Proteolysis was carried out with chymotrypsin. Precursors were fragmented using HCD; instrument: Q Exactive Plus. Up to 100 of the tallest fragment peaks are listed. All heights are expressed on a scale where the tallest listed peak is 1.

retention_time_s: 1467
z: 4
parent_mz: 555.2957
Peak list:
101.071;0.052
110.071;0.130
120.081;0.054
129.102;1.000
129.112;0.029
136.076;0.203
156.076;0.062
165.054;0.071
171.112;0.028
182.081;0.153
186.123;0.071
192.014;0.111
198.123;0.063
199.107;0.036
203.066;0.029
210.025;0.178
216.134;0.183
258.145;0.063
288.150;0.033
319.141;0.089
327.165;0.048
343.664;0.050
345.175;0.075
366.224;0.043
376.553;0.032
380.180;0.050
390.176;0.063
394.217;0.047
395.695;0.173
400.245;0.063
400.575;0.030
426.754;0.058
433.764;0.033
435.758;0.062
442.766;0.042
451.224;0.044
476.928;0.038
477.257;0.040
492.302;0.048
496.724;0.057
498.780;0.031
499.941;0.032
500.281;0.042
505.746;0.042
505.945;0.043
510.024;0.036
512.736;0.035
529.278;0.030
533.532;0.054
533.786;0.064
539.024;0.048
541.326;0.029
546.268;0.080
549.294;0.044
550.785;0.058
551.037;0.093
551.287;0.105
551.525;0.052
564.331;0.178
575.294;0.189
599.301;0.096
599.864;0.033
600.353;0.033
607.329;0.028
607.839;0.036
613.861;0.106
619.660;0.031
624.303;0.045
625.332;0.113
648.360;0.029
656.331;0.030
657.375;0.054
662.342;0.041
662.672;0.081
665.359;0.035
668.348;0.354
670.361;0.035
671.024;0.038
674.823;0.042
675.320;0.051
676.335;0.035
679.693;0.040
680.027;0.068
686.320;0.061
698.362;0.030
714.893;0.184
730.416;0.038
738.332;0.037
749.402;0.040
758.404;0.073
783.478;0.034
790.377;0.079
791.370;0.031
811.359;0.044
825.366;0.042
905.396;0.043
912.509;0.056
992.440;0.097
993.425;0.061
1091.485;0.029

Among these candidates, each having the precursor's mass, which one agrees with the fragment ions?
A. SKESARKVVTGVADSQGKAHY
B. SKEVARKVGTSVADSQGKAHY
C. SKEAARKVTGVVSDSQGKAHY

C, that is, SKEAARKVTGVVSDSQGKAHY. b and y ions with a match: 19 for A, 20 for B and 27 for C.

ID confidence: 99%
Peaks accounted for: 101.071: immonium Q | 110.071: immonium H | 129.112: immonium R | 136.076: immonium Y | 182.081: y1 | 186.123: int GK | 198.123: b2-18 | 199.107: b2-17 | 203.066: int SD | 216.134: b2 | 258.145: int KE | 288.150: y5^2+ | 319.141: y2 | 327.165: b3-18 | 343.664: y6-17^2+ | 345.175: b3 | 376.553: b11^3+ | 390.176: y3 | 394.217: int GKAH | 395.695: y7^2+ | 426.754: b8-18^2+ | 435.758: b8^2+ | 476.928: b14^3+ | 496.724: y9^2+ | 505.945: b15^3+ | 533.532: y20^4+ | 533.786: y20^4+ isotope | 546.268: y10^2+ | 550.785: parent-18^4+ | 551.037: parent-17^4+ | 551.287: parent-17^4+ isotope | 564.331: b11^2+ | 575.294: y5 | 613.861: b12^2+ | 624.303: y12^2+ | 625.332: y18^3+ | 657.375: b13^2+ | 668.348: y19^3+ | 674.823: y13^2+ | 675.320: y13^2+ isotope | 679.693: b20^3+ | 680.027: b20^3+ isotope | 686.320: y6-17 | 714.893: b14^2+ | 749.402: b15-18^2+ | 758.404: b15^2+ | 790.377: y7 | 905.396: y8 | 992.440: y9